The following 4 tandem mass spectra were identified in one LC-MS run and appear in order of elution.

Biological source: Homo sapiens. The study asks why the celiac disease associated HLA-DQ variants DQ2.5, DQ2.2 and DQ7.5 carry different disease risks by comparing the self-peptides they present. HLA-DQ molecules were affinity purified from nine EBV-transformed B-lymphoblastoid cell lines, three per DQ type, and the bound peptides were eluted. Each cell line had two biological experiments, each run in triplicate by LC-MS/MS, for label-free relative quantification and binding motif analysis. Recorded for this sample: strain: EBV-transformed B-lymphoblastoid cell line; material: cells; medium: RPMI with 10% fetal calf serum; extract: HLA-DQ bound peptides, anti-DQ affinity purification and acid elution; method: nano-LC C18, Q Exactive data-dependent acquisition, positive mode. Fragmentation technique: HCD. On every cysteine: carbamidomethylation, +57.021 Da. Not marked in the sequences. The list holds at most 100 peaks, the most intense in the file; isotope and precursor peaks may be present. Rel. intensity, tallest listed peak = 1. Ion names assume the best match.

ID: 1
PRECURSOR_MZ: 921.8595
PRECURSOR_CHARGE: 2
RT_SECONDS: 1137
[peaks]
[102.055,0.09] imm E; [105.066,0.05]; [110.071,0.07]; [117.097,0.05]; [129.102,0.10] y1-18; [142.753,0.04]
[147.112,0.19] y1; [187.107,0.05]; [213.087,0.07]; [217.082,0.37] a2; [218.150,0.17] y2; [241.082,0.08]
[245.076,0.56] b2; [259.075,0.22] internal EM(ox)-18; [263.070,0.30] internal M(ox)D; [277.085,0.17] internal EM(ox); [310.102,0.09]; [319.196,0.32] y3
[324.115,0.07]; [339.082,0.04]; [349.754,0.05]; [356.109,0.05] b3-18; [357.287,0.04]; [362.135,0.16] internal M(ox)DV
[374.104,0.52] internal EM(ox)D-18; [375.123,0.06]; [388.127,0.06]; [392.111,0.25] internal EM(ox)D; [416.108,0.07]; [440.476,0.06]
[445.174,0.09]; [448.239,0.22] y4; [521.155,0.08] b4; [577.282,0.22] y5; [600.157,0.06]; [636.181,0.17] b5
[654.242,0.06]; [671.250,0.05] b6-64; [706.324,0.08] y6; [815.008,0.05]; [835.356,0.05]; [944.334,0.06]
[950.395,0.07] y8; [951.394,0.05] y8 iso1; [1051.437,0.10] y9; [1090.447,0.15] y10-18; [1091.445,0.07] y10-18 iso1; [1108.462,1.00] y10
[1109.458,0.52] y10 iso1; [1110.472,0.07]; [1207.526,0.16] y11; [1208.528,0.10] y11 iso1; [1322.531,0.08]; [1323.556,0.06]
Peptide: DEEM(ox)DVGTDEEEETAK (near certain)
Chemical formula: C71H111N17O38S; Mass error: +2.6 ppm; Explained intensity: 81%; From protein: Endoplasmin (HSP90B1, P14625); Precursor neutral mass: 1841.704 Da

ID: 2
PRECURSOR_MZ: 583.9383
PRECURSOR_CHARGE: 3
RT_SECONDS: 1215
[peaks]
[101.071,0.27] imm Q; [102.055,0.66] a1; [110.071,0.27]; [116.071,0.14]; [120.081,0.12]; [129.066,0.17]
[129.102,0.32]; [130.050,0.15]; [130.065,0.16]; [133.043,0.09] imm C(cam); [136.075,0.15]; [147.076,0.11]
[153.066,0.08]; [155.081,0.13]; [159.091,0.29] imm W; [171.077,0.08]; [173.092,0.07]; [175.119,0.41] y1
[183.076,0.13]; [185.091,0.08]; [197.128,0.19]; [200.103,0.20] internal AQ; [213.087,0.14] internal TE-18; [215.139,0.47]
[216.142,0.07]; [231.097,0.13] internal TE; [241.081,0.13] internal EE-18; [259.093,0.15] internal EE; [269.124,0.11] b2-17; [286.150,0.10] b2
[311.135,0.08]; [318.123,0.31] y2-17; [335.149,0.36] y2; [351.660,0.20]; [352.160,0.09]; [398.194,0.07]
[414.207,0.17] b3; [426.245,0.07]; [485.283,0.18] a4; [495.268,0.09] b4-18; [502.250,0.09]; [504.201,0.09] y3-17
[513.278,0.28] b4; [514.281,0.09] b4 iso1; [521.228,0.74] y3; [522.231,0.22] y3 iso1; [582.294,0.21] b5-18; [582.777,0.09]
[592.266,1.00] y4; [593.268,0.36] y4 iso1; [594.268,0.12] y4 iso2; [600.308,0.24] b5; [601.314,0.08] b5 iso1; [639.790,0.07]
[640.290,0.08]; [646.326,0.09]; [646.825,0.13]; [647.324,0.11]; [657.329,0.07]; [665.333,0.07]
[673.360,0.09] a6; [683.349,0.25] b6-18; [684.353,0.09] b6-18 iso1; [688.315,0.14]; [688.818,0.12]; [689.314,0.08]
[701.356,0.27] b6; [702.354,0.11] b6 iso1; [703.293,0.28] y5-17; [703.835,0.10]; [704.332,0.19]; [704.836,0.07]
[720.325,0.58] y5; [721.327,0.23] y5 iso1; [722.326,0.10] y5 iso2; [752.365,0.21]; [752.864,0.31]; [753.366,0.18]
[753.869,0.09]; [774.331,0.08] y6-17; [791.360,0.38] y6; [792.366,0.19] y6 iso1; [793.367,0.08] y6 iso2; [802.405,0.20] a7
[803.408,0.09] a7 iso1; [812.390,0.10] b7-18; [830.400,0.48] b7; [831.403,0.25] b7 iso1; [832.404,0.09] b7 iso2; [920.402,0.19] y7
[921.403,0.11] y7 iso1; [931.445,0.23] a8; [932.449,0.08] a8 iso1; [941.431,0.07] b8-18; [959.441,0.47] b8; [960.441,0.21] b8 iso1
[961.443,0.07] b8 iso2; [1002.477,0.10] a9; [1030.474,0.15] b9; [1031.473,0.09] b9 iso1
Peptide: ERQVSTEEAQAWCR (near certain)
Chemical formula: C71H112N24O26S; Mass error: +1.7 ppm; Explained intensity: 69%; From protein: Ras-related protein Rab-9A (RAB9A, P51151); Precursor neutral mass: 1748.793 Da

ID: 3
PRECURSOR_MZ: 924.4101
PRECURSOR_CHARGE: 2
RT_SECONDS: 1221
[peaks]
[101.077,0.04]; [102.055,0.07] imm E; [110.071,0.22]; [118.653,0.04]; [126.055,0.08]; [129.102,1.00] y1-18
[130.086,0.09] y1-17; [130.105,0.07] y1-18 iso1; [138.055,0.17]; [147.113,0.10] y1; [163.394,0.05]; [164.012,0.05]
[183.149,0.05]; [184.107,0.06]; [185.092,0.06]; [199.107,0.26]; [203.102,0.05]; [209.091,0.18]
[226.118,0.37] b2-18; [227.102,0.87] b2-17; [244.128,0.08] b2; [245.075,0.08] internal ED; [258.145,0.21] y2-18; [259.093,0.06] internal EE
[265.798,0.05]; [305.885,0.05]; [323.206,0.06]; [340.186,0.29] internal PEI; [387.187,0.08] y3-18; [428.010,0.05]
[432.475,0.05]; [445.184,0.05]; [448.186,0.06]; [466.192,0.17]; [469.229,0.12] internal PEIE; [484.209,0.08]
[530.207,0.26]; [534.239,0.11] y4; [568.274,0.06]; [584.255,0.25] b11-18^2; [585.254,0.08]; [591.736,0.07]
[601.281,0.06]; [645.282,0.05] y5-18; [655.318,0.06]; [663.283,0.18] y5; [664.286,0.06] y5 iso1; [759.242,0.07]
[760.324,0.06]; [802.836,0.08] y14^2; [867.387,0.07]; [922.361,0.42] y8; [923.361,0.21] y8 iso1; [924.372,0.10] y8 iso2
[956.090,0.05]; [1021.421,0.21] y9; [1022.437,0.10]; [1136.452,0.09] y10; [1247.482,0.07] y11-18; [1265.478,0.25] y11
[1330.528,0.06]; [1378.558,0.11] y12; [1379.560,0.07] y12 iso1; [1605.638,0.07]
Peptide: DKPEIEDVGSDEEEEK (near certain)
Chemical formula: C75H118N18O36; Mass error: +5.4 ppm; Explained intensity: 66%; Precursor neutral mass: 1846.806 Da

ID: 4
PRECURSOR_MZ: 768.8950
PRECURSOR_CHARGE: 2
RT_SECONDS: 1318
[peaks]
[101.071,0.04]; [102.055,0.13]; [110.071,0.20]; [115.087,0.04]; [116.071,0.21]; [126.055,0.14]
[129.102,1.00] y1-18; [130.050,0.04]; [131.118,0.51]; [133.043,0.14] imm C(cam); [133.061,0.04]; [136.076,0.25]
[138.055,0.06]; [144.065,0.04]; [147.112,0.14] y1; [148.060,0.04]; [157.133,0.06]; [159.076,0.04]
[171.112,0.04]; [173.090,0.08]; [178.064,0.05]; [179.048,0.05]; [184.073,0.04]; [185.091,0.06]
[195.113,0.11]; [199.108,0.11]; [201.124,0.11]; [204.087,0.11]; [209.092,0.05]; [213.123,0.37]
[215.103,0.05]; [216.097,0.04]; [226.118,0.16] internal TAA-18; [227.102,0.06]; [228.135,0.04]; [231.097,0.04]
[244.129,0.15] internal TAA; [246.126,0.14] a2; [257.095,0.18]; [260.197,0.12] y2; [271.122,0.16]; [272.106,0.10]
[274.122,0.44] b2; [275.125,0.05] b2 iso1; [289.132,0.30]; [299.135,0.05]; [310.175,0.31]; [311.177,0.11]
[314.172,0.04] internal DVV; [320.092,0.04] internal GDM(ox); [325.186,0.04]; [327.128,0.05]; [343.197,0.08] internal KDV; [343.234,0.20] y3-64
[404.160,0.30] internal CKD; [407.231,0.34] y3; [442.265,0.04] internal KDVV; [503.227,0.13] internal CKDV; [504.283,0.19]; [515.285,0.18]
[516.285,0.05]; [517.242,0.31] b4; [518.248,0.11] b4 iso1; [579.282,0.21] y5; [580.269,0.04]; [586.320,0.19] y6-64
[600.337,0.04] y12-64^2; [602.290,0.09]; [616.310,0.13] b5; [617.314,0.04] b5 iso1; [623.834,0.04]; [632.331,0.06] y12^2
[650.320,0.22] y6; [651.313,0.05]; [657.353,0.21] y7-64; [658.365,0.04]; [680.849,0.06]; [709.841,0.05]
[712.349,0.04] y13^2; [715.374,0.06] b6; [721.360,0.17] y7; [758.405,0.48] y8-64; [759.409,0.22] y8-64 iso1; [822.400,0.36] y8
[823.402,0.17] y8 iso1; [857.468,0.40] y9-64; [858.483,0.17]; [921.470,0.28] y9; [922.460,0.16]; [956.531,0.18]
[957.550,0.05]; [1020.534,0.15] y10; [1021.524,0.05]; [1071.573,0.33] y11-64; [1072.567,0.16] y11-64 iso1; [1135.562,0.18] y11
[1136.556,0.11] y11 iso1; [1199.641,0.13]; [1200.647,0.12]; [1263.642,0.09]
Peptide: ICKDVVTAAGDM(ox)LK (near certain)
Chemical formula: C64H113N17O22S2; Mass error: +4.4 ppm; Explained intensity: 56%; From protein: Prosaposin (PSAP, P07602); Precursor neutral mass: 1535.775 Da